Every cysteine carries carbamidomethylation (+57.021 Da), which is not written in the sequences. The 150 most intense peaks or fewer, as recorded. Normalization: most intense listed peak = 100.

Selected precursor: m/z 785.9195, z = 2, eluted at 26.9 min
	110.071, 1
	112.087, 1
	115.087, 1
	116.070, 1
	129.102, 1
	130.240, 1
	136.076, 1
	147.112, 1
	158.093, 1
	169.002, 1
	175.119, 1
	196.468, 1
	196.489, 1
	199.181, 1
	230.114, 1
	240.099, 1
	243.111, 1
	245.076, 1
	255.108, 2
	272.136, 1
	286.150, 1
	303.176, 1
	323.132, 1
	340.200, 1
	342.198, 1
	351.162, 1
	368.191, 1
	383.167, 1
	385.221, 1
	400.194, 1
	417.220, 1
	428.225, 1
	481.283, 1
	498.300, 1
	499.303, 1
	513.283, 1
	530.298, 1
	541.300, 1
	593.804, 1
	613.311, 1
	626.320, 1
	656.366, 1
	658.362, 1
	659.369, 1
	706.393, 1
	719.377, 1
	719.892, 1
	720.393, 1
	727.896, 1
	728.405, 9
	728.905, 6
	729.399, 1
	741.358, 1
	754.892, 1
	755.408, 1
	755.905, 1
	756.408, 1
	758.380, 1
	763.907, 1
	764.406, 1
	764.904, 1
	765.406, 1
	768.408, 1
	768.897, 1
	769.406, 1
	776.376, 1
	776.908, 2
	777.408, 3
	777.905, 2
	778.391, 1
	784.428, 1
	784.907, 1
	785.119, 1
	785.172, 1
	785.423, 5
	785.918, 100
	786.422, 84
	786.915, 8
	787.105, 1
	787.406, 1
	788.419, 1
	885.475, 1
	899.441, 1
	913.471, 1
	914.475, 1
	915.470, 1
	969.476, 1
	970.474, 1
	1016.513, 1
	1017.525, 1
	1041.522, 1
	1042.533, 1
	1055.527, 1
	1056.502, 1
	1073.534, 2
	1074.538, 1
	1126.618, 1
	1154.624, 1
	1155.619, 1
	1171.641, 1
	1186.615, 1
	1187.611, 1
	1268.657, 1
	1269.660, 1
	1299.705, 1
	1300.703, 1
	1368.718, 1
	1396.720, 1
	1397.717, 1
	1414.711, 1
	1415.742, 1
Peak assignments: y(1) +R 175.12; y(2) +Q 303.18; y(3) +N 417.22; y(4) +L 530.30; y(5) +Q 658.36; y(7) +QE 915.47; y(8) +T 1016.51; y(9) +G 1073.53; y(10) +I 1186.62; y(10)(2+) 593.80; y(11) +I 1299.71; y(12)(2+) +R 728.41; b(2) +DR 272.14; b(3) +I 385.22; b(4) +I 498.30; b(6) +GT 656.37; b(8) +QE 913.47; b(9) +Q 1041.52; b(10) +L 1154.62; b(11) +N 1268.66; b(12) +Q 1396.72; y(1)-17 158.09; y(2)-17 286.15; y(3)-17 400.19; y(4)-17 513.28; y(9)-18 1055.53; y(9)-17 1056.50; y(12)-17(2+) 719.89; b(2)-17 255.11; b(3)-17 368.19; b(4)-17 481.28; b(11)-17(2+) 626.32; a(8) 885.48; a(10) 1126.62; a(12) 1368.72; prec-18(2+) 776.91; prec-17(2+) 777.41; prec(2+) 785.92; int. TQ 230.11; immonium R-17 112.09; b(4) isotope 499.30; y(5) isotope 659.37; y(12)-17(2+) isotope 720.39; y(12)(2+) isotope 728.91; prec-17(2+) isotope 777.91; prec(2+) isotope 786.42; b(8) isotope 914.48; y(8) isotope 1017.53; b(9) isotope 1042.53; y(9) isotope 1074.54; b(10) isotope 1155.62; y(10) isotope 1187.61; b(11) isotope 1269.66; y(11) isotope 1300.70; b(12) isotope 1397.72
Suggested sequence: DRIIGTQEQLNQR (99%)
Modifications: none | Elemental formula: C64H111N23O23 | Precursor error: +1.4 ppm | Share of listed intensity explained: 90% | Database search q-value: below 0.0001 | Protein: Spectrin beta chain (Sptbn2, Q68FG2) | Organism: Mus musculus | Neutral mass: 1569.824 Da | Order not fixed by the main ion series: Q7-E8

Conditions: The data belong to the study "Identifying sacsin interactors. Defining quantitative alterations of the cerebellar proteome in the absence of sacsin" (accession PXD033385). The study covers Homo sapiens and Mus musculus. Recorded for this sample: strain: C57BL/6; material: cerebellum; genotype: Sacs knockout; extract: whole tissue lysate (8 M urea); method: Orbitrap Exploris 480. Protein digestion was performed with trypsin. Which fragmentation method? HCD.